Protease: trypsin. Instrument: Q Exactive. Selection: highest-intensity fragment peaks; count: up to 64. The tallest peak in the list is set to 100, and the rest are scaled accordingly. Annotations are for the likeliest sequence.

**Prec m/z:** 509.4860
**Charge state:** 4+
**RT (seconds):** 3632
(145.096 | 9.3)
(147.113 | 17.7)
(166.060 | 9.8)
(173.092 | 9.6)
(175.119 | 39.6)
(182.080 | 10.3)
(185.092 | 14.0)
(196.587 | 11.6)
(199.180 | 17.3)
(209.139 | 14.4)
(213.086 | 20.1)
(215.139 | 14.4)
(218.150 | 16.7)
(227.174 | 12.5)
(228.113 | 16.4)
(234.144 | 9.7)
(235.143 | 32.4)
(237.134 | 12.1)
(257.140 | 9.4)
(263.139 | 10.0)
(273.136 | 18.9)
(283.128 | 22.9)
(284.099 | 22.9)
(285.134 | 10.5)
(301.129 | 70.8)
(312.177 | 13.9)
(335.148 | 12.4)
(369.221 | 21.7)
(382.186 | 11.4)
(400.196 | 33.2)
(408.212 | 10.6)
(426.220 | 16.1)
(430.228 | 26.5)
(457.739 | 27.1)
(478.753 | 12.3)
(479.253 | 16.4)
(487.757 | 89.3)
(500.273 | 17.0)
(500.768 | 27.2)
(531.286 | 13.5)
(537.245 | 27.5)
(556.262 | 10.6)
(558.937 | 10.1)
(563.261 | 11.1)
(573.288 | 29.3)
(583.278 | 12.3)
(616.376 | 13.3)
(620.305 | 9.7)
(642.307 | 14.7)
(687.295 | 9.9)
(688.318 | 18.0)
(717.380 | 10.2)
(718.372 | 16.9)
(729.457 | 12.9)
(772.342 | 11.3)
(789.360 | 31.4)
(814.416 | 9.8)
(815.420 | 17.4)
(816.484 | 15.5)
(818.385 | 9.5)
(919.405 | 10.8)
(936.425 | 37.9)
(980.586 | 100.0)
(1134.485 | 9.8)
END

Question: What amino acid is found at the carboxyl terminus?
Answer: It is arginine (R).

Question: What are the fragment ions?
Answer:
175.119	y1 +R
312.177	y2 +H
426.220	y3 +N
573.288	y4 +F
688.318	y5 +D
789.360	y6 +T
936.425	y7 +F
537.245	y8++ +H
687.295	y11++ +NGE
301.129	b2 +YH
400.196	b3 +V
563.261	b4 +Y
408.212	y3-H2O
556.262	y4-NH3
772.342	y6-NH3
919.405	y7-NH3
382.186	b3-H2O
273.136	a2

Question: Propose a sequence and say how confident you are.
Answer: YHVYVNGEHFTDFNHR
Match confidence: high
Alternatives: none

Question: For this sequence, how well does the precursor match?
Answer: Theoretical m/z 509.4856; mass error +0.8 ppm.

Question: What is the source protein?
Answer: Galectin domain-containing protein (MEDL_66897, A0A8S3VNS3), residues 274 to 289 (not unique: other genes encoding it, 1).

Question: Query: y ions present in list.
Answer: y1, y2, y3, y4, y5, y6, y7, y8 and y11.